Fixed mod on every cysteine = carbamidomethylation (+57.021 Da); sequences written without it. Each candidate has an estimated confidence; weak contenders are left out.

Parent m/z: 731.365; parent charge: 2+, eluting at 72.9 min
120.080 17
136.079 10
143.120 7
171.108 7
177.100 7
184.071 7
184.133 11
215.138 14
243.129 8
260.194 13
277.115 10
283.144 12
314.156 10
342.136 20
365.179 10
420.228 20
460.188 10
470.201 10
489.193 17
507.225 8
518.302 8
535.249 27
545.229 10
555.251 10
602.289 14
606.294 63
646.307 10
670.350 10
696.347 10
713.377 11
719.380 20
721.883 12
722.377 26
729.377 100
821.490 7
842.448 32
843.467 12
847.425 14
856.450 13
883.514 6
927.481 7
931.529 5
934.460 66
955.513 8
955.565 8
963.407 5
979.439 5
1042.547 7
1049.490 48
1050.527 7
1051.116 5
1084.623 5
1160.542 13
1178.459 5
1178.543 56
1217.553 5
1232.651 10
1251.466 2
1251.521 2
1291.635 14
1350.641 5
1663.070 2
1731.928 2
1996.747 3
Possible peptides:
1) GLLEDSQIADCLK | 99%
Modified residues: only the fixed ones; Molecular formula: C61H104N16O23S; Theoretical neutral mass: 1460.7181 Da; Matched intensity: 43%; Backbone bonds with an ion: 10 of 12; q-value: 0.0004; Measured neutral mass: 1460.715 Da; Specificity: one end was not made by the enzyme
Ion assignments:
- 143.120: a2
- 260.194: y2
- 420.228: y3
- 460.188: internal IADC
- 535.249: y4
- 606.294: y5
- 646.307: y11++
- 719.380: y6
- 847.425: y7
- 856.450: b8
- 927.481: b9
- 934.460: y8
- 1049.490: y9
- 1160.542: y10-H2O
- 1178.543: y10
- 1291.635: y11

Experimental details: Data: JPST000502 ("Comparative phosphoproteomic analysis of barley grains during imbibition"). The study asks how after-ripening, which reduces grain dormancy, changes phosphosignaling in barley embryos during water imbibition. Freshly harvested and after-ripened half-grains were imbibed for 0, 1, 3 and 10 h, and the phosphoproteomes of the dissected embryos were compared. Conditions of this sample: organism: Hordeum vulgare; strain: Golden Promise; material: embryo; extract: phosphopeptide enrichment (HAMMOC, titania). Protein digestion was performed with trypsin. Mass spectrometer used: TripleTOF 5600.